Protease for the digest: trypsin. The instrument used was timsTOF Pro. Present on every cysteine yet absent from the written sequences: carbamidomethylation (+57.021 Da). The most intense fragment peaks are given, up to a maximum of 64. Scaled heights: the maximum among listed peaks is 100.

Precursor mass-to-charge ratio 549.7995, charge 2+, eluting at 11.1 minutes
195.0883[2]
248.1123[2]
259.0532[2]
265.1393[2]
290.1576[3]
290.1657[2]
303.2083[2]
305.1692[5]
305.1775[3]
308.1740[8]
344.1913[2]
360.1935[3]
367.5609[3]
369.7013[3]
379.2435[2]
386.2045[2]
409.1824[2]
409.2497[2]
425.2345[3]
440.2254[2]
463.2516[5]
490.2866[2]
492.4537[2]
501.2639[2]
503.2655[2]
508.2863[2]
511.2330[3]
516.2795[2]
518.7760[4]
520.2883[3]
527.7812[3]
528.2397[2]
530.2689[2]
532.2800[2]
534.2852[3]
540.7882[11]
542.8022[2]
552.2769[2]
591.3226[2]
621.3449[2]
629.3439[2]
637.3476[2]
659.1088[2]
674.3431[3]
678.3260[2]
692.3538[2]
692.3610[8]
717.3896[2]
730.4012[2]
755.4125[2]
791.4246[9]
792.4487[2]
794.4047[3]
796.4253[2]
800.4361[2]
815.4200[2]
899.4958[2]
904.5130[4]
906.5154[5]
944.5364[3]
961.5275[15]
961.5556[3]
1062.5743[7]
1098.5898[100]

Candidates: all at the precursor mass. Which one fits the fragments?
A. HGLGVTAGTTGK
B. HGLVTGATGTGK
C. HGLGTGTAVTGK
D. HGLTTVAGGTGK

B. The b and y ions that match come to 9 for A, 11 for B, 7 for C and 8 for D.

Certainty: 99%
Peak identities:
1098.5898	precursor
961.5275	y11
540.7882	precursor-H2O^2
791.4246	y9
308.1740	b3
463.2516	y5
904.5130	y10
534.2852	y6
305.1775	y3
290.1576	b3-H2O
360.1935	b8-H2O^2
674.3431	y8-H2O
794.4047	b9
344.1913	y4-H2O
490.2866	b5-H2O
508.2863	b5
195.0883	b2
692.3538	y8
516.2795	y6-H2O